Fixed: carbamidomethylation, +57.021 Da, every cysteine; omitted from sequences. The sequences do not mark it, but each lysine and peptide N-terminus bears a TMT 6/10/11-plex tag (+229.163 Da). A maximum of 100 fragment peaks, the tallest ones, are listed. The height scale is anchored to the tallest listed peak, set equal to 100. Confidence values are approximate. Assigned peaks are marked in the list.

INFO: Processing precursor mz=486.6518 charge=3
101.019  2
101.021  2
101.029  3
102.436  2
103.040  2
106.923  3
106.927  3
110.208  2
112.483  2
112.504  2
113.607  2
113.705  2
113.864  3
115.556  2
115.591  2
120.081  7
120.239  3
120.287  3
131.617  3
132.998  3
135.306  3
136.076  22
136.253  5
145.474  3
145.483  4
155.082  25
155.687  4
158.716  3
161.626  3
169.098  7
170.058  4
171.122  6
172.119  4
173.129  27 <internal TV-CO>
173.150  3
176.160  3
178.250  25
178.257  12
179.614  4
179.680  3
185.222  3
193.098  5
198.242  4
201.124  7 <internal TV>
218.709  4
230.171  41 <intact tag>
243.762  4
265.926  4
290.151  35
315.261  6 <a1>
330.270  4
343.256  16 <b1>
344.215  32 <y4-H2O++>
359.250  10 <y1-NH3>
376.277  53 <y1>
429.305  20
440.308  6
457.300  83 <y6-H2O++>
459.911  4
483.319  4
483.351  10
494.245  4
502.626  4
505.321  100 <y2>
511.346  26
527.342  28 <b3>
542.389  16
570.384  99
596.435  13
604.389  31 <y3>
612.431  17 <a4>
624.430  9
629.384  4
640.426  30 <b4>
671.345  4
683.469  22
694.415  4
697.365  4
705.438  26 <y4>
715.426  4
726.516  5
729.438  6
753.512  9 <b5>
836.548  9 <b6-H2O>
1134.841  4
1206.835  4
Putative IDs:
1) LP(+15.99)ALLTVEK | 40%
Measured neutral mass: 1456.934 Da

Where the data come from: Species: Desulfitobacterium hafniense DCB-2. The sample: strain: DCB-2; material: cells; extract: OFF-Gel peptide fraction; fraction: 03. Peptides were generated by digestion with trypsin. Mass spectrometer Orbitrap Fusion Lumos, fragmentation HCD.